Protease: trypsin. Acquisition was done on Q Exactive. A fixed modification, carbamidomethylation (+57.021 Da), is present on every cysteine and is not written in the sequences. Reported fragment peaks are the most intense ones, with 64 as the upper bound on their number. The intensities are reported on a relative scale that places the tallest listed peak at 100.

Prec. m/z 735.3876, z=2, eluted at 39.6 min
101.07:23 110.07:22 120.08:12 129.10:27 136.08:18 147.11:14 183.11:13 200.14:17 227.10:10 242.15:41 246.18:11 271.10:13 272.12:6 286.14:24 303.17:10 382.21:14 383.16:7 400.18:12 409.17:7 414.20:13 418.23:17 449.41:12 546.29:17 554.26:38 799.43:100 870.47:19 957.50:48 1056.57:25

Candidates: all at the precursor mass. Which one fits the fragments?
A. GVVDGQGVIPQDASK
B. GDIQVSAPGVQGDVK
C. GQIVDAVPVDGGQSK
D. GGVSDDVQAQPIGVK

B, that is, GDIQVSAPGVQGDVK.

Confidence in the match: confident, 99%
Ions assigned: 101.07: Q immonium, 129.10: y1-H2O, 147.11: y1, 242.15: int. IQ, 246.18: y2, 272.12: int. GDV, 286.14: b3, 382.21: int. PGVQ, 400.18: int. VQGD, 414.20: b4, 418.23: y4, 546.29: y5, 554.26: int. PGVQGD, 799.43: y8, 870.47: y9, 957.50: y10, 1056.57: y11